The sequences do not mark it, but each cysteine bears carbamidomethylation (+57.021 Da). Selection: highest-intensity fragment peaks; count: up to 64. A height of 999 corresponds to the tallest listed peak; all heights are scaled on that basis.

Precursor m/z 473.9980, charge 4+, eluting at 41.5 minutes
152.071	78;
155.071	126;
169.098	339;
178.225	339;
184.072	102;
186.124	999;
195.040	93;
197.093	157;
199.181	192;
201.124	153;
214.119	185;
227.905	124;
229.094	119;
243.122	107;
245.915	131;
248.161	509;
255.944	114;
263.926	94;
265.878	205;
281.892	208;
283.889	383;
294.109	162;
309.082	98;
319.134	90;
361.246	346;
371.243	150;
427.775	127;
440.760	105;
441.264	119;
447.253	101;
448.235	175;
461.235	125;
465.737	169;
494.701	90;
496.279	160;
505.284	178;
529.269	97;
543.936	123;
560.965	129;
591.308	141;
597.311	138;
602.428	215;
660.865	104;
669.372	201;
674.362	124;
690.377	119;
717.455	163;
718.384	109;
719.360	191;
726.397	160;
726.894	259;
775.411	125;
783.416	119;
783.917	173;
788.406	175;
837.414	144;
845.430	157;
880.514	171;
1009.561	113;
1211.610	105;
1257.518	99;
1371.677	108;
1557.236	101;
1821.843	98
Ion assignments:
* 248.161 = y2
* 361.246 = y3
* 602.428 = y5
* 717.455 = y6
* 880.514 = y7
* 440.760 = y7++
* 1009.561 = y8
* 505.284 = y8++
* 669.372 = y11++
* 726.397 = y12++
* 783.416 = y13++
* 214.119 = b2
* 496.279 = y8-H2O++
* 660.865 = y11-NH3++
* 197.093 = b2-NH3
* 186.124 = a2
* 441.264 = y7++ isotope
* 726.894 = y12++ isotope
* 783.917 = y13++ isotope
Match: NVNNNAEKEYDKLLTK
Match confidence: 99%
Other contenders: none found
Mods: none | Elemental formula: C81H133N23O29 | Bond coverage: 10 of 15 | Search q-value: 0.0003 | Protein: Structural maintenance of chromosomes protein 1, putative (PBANKA_0917500, A0A509APU6) | Location: 1408-1423 | Species: Plasmodium berghei | Observed mass: 1891.963 Da | Residues the ladder does not order: N1-V2, A6-K8, K12-L13, T15-K16

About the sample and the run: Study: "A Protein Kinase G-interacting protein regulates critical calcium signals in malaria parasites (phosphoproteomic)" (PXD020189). The analysed material came from Plasmodium berghei ANKA. Sample details: strain: ANKA. Digestion: trypsin. Analysis was carried out on Orbitrap Fusion Lumos.